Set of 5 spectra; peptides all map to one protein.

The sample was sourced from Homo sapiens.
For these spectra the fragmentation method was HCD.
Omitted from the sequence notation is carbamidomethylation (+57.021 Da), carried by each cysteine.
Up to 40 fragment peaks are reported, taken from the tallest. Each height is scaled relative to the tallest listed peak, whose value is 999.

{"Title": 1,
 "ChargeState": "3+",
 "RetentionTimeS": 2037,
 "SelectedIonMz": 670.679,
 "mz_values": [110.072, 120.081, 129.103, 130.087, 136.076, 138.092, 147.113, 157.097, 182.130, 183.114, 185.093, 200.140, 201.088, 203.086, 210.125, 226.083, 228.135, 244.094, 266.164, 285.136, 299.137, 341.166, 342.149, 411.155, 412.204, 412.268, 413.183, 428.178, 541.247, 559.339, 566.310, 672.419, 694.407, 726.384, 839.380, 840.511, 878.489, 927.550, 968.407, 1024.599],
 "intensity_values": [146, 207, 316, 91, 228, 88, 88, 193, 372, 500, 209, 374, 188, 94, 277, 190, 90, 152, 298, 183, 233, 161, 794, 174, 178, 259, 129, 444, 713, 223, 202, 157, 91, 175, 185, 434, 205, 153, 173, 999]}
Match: QVMAEPSNEPSPALFHKK 99%
Fragment matches:
y1 +K	147.113
y3 +HK	412.268
y4 +F	559.339
y5 +L	672.419
y7 +PA	840.511
y8 +S	927.550
y9 +P	1024.599
y13 2+	726.384
b2 +QV	228.135
y1-H2O	129.103
y1-NH3	130.087
b2-H2O	210.125
b3-H2O	341.166
b3-NH3	342.149
b4-H2O	412.204
b4-NH3	413.183
b5-H2O	541.247
b8-H2O	839.380
b9-H2O	968.407
a2	200.140
int. PS-CO	157.097
int. PS	185.093
int. AE	201.088
int. MA	203.086
int. NE-H2O	226.083
int. NE	244.094
int. HK	266.164
int. FH	285.136
int. PSN	299.137
int. EPSN	428.178
int. PALFH	566.310
int. PALFHK	694.407
H immonium	110.072
F immonium	120.081

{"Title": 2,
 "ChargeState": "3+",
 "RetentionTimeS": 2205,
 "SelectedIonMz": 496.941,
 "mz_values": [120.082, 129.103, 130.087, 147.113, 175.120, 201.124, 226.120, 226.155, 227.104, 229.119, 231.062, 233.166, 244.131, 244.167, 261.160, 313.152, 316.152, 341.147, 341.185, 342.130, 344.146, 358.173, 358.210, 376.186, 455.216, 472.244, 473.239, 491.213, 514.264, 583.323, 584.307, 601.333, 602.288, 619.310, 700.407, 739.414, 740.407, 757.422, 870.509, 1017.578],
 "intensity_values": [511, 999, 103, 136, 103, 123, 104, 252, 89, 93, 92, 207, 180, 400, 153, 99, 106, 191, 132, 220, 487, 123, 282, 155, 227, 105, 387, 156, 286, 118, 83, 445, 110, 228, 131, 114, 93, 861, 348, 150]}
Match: KDDLFLGVKDNPK 99%
Fragment matches:
y1 +K	147.113
y2 +P	244.167
y3 +N	358.210
y4 +D	473.239
y5 +K	601.333
y6 +V	700.407
y7 +G	757.422
y8 +L	870.509
y9 +F	1017.578
b2 +KD	244.131
b4 +DL	472.244
b5 +F	619.310
y1-H2O	129.103
y1-NH3	130.087
y2-H2O	226.155
y3-NH3	341.185
y5-H2O	583.323
y5-NH3	584.307
y7-H2O	739.414
b2-H2O	226.120
b2-NH3	227.104
b3-H2O	341.147
b3-NH3	342.130
b4-NH3	455.216
b5-NH3	602.288
int. DL-CO	201.124
int. DL	229.119
int. DD	231.062
int. LF-CO	233.166
int. LF	261.160
int. DDL	344.146
int. KDN	358.173
int. DLF	376.186
int. DDLF	491.213
F immonium	120.082

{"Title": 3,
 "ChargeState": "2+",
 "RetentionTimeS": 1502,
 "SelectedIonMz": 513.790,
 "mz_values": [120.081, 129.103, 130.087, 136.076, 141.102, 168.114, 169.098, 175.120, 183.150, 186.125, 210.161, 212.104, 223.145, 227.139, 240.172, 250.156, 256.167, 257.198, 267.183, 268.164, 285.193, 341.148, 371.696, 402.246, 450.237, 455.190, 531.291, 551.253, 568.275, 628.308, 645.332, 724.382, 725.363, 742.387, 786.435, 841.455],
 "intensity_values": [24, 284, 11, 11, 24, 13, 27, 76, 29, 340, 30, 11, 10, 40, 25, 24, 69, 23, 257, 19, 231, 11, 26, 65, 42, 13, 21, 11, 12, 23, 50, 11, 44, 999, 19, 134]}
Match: GKVPNENIR 99%
Fragment matches:
y1 +R	175.120
y3 +NI	402.246
y4 +E	531.291
y5 +N	645.332
y6 +P	742.387
y6 2+	371.696
y7 +V	841.455
b2 +GK	186.125
b3 +V	285.193
y5-NH3	628.308
y6-H2O	724.382
y6-NH3	725.363
b2-H2O	168.114
b2-NH3	169.098
b3-H2O	267.183
b3-NH3	268.164
a3	257.198
int. PN	212.104
int. PNE	341.148
int. PNEN	455.190
int. PNENI	568.275

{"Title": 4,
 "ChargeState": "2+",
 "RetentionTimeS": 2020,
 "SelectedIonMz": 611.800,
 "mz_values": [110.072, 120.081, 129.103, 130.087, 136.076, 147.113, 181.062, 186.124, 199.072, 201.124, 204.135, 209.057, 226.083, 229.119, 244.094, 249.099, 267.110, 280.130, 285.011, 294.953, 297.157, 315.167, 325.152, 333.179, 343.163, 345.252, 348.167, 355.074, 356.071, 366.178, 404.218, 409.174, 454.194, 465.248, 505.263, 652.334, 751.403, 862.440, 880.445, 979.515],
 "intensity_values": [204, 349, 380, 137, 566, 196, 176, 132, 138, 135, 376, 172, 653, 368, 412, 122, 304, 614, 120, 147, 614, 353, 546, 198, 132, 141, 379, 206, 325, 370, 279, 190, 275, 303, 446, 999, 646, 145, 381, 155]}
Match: ENVEVFTAEGK 90%
Fragment matches:
y1 +K	147.113
y2 +G	204.135
y3 +E	333.179
y4 +A	404.218
y5 +T	505.263
y6 +F	652.334
y7 +V	751.403
y8 +E	880.445
y9 +V	979.515
b2 +EN	244.094
b3 +V	343.163
y1-H2O	129.103
y1-NH3	130.087
y2-H2O	186.124
y8-H2O	862.440
b2-H2O	226.083
b3-H2O	325.152
b4-H2O	454.194
a3	315.167
int. VE-CO	201.124
int. VE	229.119
F immonium	120.081

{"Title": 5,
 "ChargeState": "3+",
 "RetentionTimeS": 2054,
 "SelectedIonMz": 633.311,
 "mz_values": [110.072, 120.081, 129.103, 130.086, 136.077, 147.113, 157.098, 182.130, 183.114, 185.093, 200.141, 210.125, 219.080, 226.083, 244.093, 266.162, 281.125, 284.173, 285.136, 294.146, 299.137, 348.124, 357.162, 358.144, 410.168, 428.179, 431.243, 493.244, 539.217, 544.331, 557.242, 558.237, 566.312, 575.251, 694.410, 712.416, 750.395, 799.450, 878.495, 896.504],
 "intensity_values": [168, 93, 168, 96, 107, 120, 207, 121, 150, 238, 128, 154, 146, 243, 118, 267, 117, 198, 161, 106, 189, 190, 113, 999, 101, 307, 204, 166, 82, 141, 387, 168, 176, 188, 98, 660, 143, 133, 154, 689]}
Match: QVM(+15.99)AEPSNEPSPALFHK 99%
Fragment matches:
y1 +K	147.113
y2 +H	284.173
y3 +F	431.243
y4 +L	544.331
y6 +PA	712.416
y7 +S	799.450
y8 +P	896.504
b5	575.251
y1-H2O	129.103
y1-NH3	130.086
y2-H2O	266.162
y8-H2O	878.495
b2-H2O	210.125
b3-H2O	357.162
b3-NH3	358.144
b5-H2O	557.242
a2	200.141
int. PS-CO	157.098
int. PS	185.093
int. M(+15.99)A	219.080
int. NE-H2O	226.083
int. NE	244.093
int. PSN-H2O	281.125
int. FH	285.136
int. PSN	299.137
int. M(+15.99)AE	348.124
int. EPSN	428.179
int. PALFH	566.312
H immonium	110.072
F immonium	120.081

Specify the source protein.
Histone-lysine N-methyltransferase SMYD1 (SMYD1, Q8NB12).

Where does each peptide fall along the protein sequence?
ENVEVFTAEGK (7-17), GKVPNENIR (97-105), KDDLFLGVKDNPK (284-296), QVMAEPSNEPSPALFHK (472-488), QVMAEPSNEPSPALFHKK (472-489).

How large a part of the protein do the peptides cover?
Coverage 10% (51/490 residues).